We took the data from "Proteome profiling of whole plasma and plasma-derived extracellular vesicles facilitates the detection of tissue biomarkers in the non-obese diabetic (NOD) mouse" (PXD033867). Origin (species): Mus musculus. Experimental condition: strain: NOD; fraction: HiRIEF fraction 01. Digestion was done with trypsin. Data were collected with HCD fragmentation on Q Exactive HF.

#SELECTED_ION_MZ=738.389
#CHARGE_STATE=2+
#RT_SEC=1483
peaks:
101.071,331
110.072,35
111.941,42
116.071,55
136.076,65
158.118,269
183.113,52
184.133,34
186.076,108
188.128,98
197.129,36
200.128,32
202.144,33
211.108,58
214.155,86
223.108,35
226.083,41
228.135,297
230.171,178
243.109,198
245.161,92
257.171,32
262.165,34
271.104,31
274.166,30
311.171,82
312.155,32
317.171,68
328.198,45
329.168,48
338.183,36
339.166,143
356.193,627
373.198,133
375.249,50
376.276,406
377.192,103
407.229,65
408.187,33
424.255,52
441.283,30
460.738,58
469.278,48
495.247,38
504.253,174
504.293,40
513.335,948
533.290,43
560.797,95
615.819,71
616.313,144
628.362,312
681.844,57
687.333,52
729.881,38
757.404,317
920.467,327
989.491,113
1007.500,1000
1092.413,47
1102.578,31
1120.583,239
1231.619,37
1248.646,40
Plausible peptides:
- LNQISYEDHK(+229.16) (prob. 99%)
Molecular formula: C62[13C]4H103N16[15N]O21
Theoretical neutral mass: 1474.7619 Da
Matched intensity: 77%
Bond coverage: 9 of 9
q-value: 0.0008
Precursor neutral mass: 1474.763 Da
Order not shown by the fragments: none
Interpreted peaks:
y1 376.28
y2 513.34
y3 628.36
y4 757.40
y5 920.47
y5²⁺ 460.74
y6 1007.50
y6²⁺ 504.25
y7 1120.58
y7²⁺ 560.80
y8 1248.65
y9²⁺ 681.84
b2 228.14
b3 356.19
b4 469.28
y6-H2O 989.49
y6-H2O²⁺ 495.25
y7-H2O 1102.58
y8-NH3 1231.62
y8-H2O²⁺ 615.82
y8-NH3²⁺ 616.31
b2-NH3 211.11
b3-H2O 338.18
b3-NH3 339.17
a3 328.20
a4 441.28
p-NH3²⁺ 729.88
int NQ 243.11
Q immonium 101.07
H immonium 110.07
Y immonium 136.08
intact tag 230.17